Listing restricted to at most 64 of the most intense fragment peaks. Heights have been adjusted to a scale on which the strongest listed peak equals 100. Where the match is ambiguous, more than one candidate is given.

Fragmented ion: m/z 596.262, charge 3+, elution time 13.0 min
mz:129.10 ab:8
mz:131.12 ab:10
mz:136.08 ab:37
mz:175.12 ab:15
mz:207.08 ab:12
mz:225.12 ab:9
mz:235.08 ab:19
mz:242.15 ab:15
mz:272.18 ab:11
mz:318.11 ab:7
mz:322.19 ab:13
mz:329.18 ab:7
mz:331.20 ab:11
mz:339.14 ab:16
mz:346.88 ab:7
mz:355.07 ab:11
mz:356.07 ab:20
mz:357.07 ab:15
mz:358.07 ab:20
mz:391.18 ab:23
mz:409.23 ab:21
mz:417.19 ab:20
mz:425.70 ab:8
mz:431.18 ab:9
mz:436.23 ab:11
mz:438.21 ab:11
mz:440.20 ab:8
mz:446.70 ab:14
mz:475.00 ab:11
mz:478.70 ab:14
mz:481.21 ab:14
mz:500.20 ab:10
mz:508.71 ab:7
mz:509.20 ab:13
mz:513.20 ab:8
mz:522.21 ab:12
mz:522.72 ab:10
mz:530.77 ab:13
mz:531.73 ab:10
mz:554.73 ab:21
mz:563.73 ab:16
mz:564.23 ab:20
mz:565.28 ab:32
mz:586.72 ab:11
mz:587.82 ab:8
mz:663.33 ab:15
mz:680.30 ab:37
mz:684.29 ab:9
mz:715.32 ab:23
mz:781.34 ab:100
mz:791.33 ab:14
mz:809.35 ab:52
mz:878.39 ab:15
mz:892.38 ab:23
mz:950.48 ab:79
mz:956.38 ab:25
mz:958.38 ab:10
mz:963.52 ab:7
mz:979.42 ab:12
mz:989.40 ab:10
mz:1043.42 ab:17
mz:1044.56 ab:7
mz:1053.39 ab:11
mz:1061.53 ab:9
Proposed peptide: SNHVYNYQPC[+57.0215]DHPR (prob. 0.99)
Theoretical neutral mass: 1785.7642 Da
Intensity explained: 30%
Source protein: Histone-lysine N-methyltransferase EZH2 (EZH2, Q15910)
Protein positions: 514-527
Organism: Homo sapiens
Measured neutral mass: 1785.764 Da
Termini: one end was not made by the enzyme
What each peak is: y6 (781.34) | immonium Y (136.08) | y6++ (391.18) | y7-NH3 (892.38) | b6 (715.32) | y3 (409.23) | b3 (339.14) | b7 (878.39) | y1 (175.12) | y7-NH3++ (446.70) | b4 (438.21) | y2 (272.18) | y5 (684.29) | b7-NH3++ (431.18)

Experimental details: Species of origin: Homo sapiens. The study seeks proteins that interact with EZH2 in the multiple myeloma cell line RPMI8226. Cells transfected with HA-tagged EZH2 were immunoprecipitated with an anti-HA antibody, the precipitate separated by SDS-PAGE, and stained bands analysed by LC-MS/MS; the two runs appear to be search results for bands containing EZH2 and AP2alpha. The digesting enzyme was trypsin. Recorded with HCD fragmentation (instrument: LTQ Orbitrap).